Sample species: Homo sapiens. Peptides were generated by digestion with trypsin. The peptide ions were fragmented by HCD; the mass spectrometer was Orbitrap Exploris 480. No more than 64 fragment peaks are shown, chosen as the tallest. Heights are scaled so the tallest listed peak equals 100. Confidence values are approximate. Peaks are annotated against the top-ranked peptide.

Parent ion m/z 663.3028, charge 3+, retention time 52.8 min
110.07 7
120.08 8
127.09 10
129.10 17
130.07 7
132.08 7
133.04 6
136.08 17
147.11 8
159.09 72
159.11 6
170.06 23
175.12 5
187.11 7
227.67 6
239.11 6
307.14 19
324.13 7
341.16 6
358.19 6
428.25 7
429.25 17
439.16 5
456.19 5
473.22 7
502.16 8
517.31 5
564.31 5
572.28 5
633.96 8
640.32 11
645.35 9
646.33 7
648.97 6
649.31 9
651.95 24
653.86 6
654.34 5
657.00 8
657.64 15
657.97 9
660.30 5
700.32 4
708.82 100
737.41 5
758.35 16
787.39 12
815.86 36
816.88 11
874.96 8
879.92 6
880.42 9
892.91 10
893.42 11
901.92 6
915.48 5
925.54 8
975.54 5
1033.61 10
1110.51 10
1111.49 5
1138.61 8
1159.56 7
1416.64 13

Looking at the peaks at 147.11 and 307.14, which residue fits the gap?
The gap equals 160.03 and corresponds to cysteine (C) with carbamidomethylation, which has a residue mass of 160.03.

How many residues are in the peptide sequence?
The peptide is 15 residues long.

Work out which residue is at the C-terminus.
Lysine (K).

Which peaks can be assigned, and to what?
147.11: y1 +K, 307.14: y2 +C[Carbamidomethyl], 640.32: y5 +SFV, 787.39: y6 +F, 915.48: y7 +K, 1159.56: y9 +ED, 660.30: y10(2+) +C[Carbamidomethyl], 1416.64: y11 +P, 708.82: y11(2+), 758.35: y12(2+) +V, 815.86: y13(2+) +D, 358.19: b2 +WK[Carbamyl], 473.22: b3 +D, 572.28: b4 +V, 129.10: y1-18, 700.32: y11-17(2+), 892.91: y14-17(2+), 341.16: b2-17, 456.19: b3-17, 657.64: precursor-17(3+), 120.08: imm. F, 133.04: imm. C(cam), 159.09: imm. W

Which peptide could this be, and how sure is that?
WK[Carbamyl]DVPC[Carbamidomethyl]EDKFSFVC[Carbamidomethyl]K
Reliability: fairly confident

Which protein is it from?
Lithostathine-1-alpha (REG1A, P05451), residues 149 to 163.

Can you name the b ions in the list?
b2, b3 and b4.

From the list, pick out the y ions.
y1, y2, y5, y6, y7, y9, y10, y11, y12 and y13.